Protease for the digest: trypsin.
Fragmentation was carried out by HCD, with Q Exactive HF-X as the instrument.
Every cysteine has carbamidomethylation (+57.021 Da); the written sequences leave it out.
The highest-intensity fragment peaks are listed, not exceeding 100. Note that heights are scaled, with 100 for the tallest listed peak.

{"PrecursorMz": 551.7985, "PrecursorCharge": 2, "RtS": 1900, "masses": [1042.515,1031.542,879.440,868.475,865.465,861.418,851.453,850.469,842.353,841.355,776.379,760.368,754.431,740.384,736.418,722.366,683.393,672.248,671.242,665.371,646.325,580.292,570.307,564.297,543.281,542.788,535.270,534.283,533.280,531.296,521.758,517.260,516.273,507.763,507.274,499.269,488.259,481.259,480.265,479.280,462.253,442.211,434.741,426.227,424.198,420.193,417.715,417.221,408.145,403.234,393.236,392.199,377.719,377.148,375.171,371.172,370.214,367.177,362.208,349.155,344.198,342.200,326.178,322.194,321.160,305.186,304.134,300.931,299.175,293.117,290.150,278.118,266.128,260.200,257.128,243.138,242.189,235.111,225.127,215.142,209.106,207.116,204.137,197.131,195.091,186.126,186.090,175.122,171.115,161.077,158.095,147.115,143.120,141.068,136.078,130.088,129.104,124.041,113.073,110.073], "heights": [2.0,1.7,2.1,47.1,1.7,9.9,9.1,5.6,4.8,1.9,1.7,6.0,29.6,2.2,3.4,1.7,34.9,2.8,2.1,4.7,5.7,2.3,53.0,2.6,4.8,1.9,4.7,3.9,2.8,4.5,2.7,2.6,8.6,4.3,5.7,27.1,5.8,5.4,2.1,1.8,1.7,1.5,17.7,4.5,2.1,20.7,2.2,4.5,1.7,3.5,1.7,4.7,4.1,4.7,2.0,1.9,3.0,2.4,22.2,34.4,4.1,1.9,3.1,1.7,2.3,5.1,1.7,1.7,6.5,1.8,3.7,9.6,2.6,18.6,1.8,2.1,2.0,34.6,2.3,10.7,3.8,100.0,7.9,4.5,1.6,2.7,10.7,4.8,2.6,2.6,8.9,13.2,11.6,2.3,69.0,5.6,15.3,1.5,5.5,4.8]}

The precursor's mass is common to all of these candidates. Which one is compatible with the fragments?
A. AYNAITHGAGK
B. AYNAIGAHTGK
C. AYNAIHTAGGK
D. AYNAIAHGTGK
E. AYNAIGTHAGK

Best fit: D

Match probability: 0.90
Fragment ions:
mz,ion
110.073,imm H
129.104,y1-H2O
130.088,y1-NH3
136.078,imm Y
147.115,y1
158.095,int. NA-CO
186.090,int. NA
186.126,y2-H2O
195.091,int. HG
204.137,y2
207.116,a2
209.106,int. AH
235.111,b2
266.128,int. AHG
278.118,int. YN
299.175,int. NAI
305.186,y3
321.160,a3
322.194,int. IAH
342.200,y7²⁺
344.198,y4-H2O
349.155,b3
362.208,y4
367.177,int. AHGT
370.214,int. NAIA
377.719,y8²⁺
392.199,a4
420.193,b4
426.227,y9-NH3²⁺
434.741,y9²⁺
481.259,y5-H2O
499.269,y5
507.274,y10-H2O²⁺
507.763,y10-NH3²⁺
516.273,y10²⁺
533.280,b5
542.788,precursor-H2O²⁺
543.281,precursor-NH3²⁺
570.307,y6
683.393,y7
736.418,y8-H2O
754.431,y8
850.469,y9-H2O
851.453,y9-NH3
868.475,y9
1031.542,y10